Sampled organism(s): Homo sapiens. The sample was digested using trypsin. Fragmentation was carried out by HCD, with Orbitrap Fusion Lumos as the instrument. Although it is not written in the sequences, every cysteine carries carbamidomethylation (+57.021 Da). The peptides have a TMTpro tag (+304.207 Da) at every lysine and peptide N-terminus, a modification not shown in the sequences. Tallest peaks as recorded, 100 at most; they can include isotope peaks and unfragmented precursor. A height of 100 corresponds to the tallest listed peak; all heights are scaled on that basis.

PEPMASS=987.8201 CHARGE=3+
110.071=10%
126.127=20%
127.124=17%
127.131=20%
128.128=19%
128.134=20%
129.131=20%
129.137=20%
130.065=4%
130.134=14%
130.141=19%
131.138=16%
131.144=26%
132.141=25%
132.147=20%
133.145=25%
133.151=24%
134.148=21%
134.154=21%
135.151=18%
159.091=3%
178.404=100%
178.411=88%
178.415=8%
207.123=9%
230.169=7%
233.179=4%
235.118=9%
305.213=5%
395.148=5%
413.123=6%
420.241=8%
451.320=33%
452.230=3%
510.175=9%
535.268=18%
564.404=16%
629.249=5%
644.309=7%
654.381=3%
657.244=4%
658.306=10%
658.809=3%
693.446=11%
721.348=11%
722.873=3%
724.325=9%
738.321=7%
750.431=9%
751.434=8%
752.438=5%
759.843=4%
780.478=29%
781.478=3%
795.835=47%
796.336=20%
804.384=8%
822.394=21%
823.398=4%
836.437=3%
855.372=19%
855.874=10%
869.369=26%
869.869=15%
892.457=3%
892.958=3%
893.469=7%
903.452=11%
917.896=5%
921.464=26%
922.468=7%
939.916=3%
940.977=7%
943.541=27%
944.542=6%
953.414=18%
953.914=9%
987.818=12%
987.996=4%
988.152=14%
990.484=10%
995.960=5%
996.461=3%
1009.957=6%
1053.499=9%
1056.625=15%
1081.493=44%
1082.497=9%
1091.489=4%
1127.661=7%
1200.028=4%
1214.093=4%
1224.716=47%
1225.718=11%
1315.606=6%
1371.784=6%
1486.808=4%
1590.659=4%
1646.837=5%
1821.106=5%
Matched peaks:
451.32: y(1) +K
564.40: y(2) +L
693.45: y(3) +E
780.48: y(4) +S
943.54: y(5) +Y
1056.63: y(6) +L
1127.66: y(7) +A
1224.72: y(8) +P
1371.78: y(9) +F
1486.81: y(10) +D
1646.84: y(11) +C
892.46: y(12) 2+ +H
940.98: y(13) 2+ +P
1214.09: y(17) 2+
420.24: b(1) +D
535.27: b(2) +D
721.35: b(3) +W
822.39: b(4) +T
921.46: b(5) +V
1081.49: b(6) +C
1315.61: b(8) +PH
658.31: b(8) 2+
738.32: b(9) 2+ +C
1590.66: b(10) +D
795.84: b(10) 2+
869.37: b(11) 2+ +F
917.90: b(12) 2+ +P
953.41: b(13) 2+ +A
1009.96: b(14) 2+ +L
1091.49: b(15) 2+ +Y
804.38: b(4)-H2O
903.45: b(5)-H2O
893.47: a(5)
1053.50: a(6)
987.82: precursor 3+
207.12: internal-PH-CO
235.12: internal-PH
395.15: internal-CPH
413.12: internal-HCD
510.18: internal-PHCD
657.24: internal-PHCDF
110.07: imm. H
159.09: imm. W
305.21: intact tag
126.13: tag reporter
127.12: tag reporter
127.13: tag reporter
128.13: tag reporter
128.13: tag reporter
129.13: tag reporter
129.14: tag reporter
130.13: tag reporter
130.14: tag reporter
131.14: tag reporter
131.14: tag reporter
132.14: tag reporter
132.15: tag reporter
133.15: tag reporter
133.15: tag reporter
134.15: tag reporter
134.15: tag reporter
135.15: tag reporter
658.81: b(8) 2+ M+1
781.48: y(4) M+1
796.34: b(10) 2+ M+1
823.40: b(4) M+1
869.87: b(11) 2+ M+1
892.96: y(12) 2+ M+1
922.47: b(5) M+1
944.54: y(5) M+1
953.91: b(13) 2+ M+1
988.15: precursor 3+ M+1
1082.50: b(6) M+1
1225.72: y(8) M+1
Leading candidate: DDWTVCPHCDFPALYSELK 99%
Mods: only the fixed ones
Formula: C121[13C]14H199N27[15N]4O39S2
Theoretical neutral mass: 2960.4334 Da
Precursor error: +1.7 ppm
Intensity explained: 76%
Cleavages seen: 18 of 18
Protein: WD repeat-containing protein 19 (WDR19, Q8NEZ3)
Organism: Homo sapiens
Neutral mass: 2960.438 Da